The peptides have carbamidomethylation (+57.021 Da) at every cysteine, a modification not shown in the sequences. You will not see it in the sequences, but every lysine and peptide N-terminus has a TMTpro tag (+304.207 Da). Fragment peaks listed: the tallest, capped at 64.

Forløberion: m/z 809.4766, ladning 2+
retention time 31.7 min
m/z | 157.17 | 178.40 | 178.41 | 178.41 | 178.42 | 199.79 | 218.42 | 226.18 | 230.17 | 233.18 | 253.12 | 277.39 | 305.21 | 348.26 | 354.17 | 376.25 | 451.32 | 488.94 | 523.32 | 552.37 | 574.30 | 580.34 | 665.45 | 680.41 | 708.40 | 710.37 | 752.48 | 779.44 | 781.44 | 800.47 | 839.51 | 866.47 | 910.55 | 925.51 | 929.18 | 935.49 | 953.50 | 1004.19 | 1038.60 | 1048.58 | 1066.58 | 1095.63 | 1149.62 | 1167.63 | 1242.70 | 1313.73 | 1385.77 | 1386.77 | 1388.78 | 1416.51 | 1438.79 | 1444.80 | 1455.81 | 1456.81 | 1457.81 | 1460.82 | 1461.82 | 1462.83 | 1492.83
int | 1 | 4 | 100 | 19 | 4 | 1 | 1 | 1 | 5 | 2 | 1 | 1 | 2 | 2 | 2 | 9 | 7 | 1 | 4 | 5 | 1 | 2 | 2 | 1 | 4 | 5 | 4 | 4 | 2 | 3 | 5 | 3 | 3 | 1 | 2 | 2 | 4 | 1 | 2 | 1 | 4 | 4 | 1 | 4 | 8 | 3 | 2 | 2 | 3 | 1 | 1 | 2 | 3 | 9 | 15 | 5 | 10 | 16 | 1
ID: AFGQASSLTK
Probability: 99%
Competing matches: none
Mods: only the fixed ones; Chemical formula: C60[13C]14H122N14[15N]4O21; Share of listed intensity explained: 28%; Backbone bonds with an ion: 9 of 9; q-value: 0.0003; Protein: Zinc finger protein 358 (ZNF358, Q9NW07); Residues: 383-392; Species: Homo sapiens; Measured neutral mass: 1616.939 Da
Explained peaks:
m/z 451.32: y1
m/z 552.37: y2
m/z 665.45: y3
m/z 752.48: y4
m/z 839.51: y5
m/z 910.55: y6
m/z 1095.63: y8
m/z 1242.70: y9
m/z 376.25: b1
m/z 523.32: b2
m/z 580.34: b3
m/z 708.40: b4
m/z 779.44: b5
m/z 866.47: b6
m/z 953.50: b7
m/z 1066.58: b8
m/z 1167.63: b9
m/z 935.49: b7-H2O
m/z 1048.58: b8-H2O
m/z 1149.62: b9-H2O
m/z 348.26: a1
m/z 680.41: a4
m/z 925.51: a7
m/z 800.47: prec-H2O++
m/z 305.21: tag ion

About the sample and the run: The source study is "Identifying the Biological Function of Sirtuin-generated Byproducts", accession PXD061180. In terms of species, the sample is from Homo sapiens. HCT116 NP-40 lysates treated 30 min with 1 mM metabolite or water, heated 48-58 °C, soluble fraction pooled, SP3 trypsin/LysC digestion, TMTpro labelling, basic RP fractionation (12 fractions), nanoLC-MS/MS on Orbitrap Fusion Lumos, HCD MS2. Sample conditions: strain: HCT116; material: cell lysate; extract: soluble fraction after 48-58 °C heat gradient; multiplexed treatments: water control, O-acetyl-ADP-ribose, ADP-ribose, nicotinamide, NAD, AMP (1 mM each). The protein sample was treated with trypsin for digestion. Fragmentation: HCD; instrument: Orbitrap Fusion Lumos.